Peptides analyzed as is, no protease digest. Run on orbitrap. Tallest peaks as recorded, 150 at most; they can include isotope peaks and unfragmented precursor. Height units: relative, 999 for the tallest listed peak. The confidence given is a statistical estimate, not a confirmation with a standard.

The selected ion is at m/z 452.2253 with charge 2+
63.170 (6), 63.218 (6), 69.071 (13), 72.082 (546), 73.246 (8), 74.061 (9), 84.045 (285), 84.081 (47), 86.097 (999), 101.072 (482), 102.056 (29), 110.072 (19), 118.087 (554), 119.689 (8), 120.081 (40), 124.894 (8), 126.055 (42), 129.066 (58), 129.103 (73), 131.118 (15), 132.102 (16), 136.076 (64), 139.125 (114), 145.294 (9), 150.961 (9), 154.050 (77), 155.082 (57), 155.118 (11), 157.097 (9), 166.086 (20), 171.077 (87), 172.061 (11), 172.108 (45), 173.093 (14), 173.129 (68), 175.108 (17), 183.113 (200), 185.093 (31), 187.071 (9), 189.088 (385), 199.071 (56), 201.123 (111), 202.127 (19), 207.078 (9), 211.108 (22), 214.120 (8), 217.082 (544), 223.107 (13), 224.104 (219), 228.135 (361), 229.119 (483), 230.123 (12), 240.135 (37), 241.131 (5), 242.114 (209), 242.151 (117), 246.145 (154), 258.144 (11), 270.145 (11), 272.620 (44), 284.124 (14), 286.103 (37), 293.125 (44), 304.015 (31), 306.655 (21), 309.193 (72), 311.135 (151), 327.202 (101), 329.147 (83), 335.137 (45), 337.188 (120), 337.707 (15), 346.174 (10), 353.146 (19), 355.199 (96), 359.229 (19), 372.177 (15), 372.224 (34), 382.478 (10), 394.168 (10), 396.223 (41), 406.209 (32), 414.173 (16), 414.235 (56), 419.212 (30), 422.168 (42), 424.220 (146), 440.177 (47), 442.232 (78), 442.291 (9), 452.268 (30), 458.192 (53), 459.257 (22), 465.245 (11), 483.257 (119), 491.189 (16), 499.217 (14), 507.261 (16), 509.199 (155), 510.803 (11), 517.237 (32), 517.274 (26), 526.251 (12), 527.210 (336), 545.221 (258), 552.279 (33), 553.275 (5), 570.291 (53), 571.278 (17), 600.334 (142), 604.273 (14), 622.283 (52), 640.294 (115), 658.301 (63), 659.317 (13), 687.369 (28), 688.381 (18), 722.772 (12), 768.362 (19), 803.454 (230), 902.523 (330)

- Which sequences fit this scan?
  SESPGSIQV (confident)

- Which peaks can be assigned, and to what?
  72.082	imm(V)
84.045	imm(E-H2O)
86.097	imm(L/I)
101.072	imm(Q)
102.056	imm(E)
118.087	y_1+
155.082	internal-PG
157.097	internal-SP-CO
173.129	internal-SI-CO
183.113	internal-SI-H2O
185.093	internal-SP
189.088	a_2+
199.071	b_2-H2O+
201.123	internal-SI
202.127	internal-SI iso1
217.082	b_2+
224.104	internal-SPG-H2O
228.135	y_2-H2O+
229.119	y_2-NH3+
230.123	y_2-NH3+ iso1
240.135	internal-GSI-H2O
242.114	internal-SPG
242.151	internal-IQ
246.145	y_2+
258.144	internal-GSI
286.103	b_3-H2O+
329.147	internal-SPGS
355.199	internal-PGSI
359.229	y_3+
440.177	b_5-H2O+
458.192	b_5+
483.257	internal-PGSIQ
527.210	b_6-H2O+
545.221	b_6+
600.334	y_6+
640.294	b_7-H2O+
658.301	b_7+
687.369	y_7+
768.362	b_8-H2O+

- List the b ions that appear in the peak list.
  b2, b5, b6 and b7.

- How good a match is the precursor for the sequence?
  The theoretical m/z is 452.2245, which gives an error of +1.7 ppm.

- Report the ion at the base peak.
  The peak at m/z 86.097 comes from imm(L/I), that is, the immonium ion of leucine or isoleucine.